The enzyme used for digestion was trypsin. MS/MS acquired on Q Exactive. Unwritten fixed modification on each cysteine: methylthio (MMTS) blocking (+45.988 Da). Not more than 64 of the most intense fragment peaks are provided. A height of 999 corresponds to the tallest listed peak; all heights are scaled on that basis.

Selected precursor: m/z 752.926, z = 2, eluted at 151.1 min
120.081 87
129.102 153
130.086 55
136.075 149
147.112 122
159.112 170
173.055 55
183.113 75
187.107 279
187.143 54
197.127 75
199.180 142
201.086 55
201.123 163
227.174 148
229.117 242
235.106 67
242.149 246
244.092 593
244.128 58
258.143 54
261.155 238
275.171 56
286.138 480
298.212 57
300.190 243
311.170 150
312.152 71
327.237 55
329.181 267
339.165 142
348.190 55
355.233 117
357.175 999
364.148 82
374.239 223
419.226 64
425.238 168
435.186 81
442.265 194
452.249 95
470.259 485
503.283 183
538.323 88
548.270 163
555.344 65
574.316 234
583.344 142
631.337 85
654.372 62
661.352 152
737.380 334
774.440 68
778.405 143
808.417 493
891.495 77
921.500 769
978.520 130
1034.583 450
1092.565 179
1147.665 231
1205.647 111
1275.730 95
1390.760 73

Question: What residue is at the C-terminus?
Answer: The residue is lysine (K).

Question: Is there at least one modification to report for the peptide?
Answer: No reportable modification.

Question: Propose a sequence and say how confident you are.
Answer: {"SVILNSLFNEIQK": "99%"}

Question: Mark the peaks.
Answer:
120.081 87 immonium F
129.102 153 y1-H2O
130.086 55 y1-NH3
136.075 149 none
147.112 122 y1
159.112 170 a2
173.055 55 none
183.113 75 none
187.107 279 b2
187.143 54 none
197.127 75 none
199.180 142 none
201.086 55 none
201.123 163 none
227.174 148 none
229.117 242 none
235.106 67 none
242.149 246 none
244.092 593 none
244.128 58 none
258.143 54 y2-NH3
261.155 238 none
275.171 56 y2
286.138 480 none
298.212 57 none
300.190 243 b3
311.170 150 none
312.152 71 none
327.237 55 none
329.181 267 none
339.165 142 none
348.190 55 none
355.233 117 none
357.175 999 none
364.148 82 none
374.239 223 none
419.226 64 none
425.238 168 none
435.186 81 none
442.265 194 none
452.249 95 none
470.259 485 none
503.283 183 none
538.323 88 none
548.270 163 none
555.344 65 none
574.316 234 none
583.344 142 none
631.337 85 y5
654.372 62 none
661.352 152 none
737.380 334 none
774.440 68 none
778.405 143 y6
808.417 493 none
891.495 77 y7
921.500 769 none
978.520 130 y8
1034.583 450 none
1092.565 179 y9
1147.665 231 none
1205.647 111 y10
1275.730 95 none
1390.760 73 none
Likely co-fragmented peptide: IDGALILAYAELNK, charge 2, m/z 752.42; its peaks: b2 229.12, y2 261.16, b3 286.14, b4 357.18, y3 374.24, b5 470.26, y4 503.28, y5 574.32, b6 583.34, y6 737.38, y7 808.42, y8 921.50, y9 1034.58, y10 1147.67, y12 1275.73, y13 1390.76